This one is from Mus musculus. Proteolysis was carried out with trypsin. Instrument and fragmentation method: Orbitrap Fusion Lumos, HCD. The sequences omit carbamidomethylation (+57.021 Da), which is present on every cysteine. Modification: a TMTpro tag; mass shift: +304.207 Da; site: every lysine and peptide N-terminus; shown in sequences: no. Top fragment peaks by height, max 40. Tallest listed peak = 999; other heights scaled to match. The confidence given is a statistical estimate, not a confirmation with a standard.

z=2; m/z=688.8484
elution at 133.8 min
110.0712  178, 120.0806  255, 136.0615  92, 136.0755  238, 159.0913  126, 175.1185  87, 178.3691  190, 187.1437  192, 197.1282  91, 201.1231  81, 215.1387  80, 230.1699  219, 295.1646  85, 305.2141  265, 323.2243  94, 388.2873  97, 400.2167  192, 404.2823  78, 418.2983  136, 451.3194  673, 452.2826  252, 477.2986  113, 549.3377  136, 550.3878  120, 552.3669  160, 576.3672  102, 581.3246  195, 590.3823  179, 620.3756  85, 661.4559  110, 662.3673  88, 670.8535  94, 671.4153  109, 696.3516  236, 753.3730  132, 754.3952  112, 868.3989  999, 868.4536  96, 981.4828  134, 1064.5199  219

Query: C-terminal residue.
Y, that is, tyrosine.

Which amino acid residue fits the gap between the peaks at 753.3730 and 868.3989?
A residue mass of 115.0269, that of aspartate (D), matches the observed gap of 115.0259.

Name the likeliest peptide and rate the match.
- FEDGDLTLY	firm, 99%

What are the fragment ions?
120.0806 (imm F), 136.0755 (imm Y), 295.1646 (y2), 305.2141 (whole tag), 452.2826 (b1), 581.3246 (b2), 696.3516 (b3), 753.3730 (b4), 868.3989 (b5), 981.4828 (b6), 1064.5199 (b7-H2O)